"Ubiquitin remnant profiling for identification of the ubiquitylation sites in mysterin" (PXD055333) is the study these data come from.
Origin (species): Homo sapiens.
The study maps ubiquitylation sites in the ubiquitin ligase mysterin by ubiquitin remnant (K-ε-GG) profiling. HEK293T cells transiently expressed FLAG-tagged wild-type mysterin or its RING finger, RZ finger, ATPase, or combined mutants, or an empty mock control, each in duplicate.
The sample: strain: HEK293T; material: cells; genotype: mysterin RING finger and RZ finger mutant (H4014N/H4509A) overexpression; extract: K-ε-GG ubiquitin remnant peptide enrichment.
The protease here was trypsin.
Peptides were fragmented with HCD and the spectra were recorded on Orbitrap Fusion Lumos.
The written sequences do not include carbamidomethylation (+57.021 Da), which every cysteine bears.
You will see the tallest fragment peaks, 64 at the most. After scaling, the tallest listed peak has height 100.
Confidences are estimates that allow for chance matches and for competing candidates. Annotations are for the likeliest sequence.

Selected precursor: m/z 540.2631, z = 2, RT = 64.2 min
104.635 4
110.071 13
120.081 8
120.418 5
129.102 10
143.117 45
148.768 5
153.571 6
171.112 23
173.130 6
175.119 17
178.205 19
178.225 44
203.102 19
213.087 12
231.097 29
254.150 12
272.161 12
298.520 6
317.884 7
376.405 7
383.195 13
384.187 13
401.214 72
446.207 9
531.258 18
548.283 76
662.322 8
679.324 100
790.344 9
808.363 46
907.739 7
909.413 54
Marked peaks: 175.119 (y(1)), 401.214 (y(3)), 548.283 (y(4)), 808.363 (y(6)), 909.413 (y(7)), 171.112 (b(2)), 272.161 (b(3)), 384.187 (y(3)-NH3), 446.207 (y(7)-H2O++), 254.150 (b(3)-H2O), 383.195 (b(4)-H2O), 143.117 (a(2)), 531.258 (p-H2O++), 203.102 (internal TE-CO), 213.087 (internal TE-H2O), 231.097 (internal TE), 120.081 (F immonium)
Leading candidate: GLTEMFPER (99%)
Formula: C47H74N12O15S
Monoisotopic mass: 1078.5117 Da
Precursor mass error: -0.1 ppm
Backbone bonds with an ion: 5 of 8
Protein match: Mitochondrial import receptor subunit TOM22 homolog (TOMM22, Q9NS69)
Species: Homo sapiens
Measured neutral mass: 1078.512 Da
Termini: one end was not made by the enzyme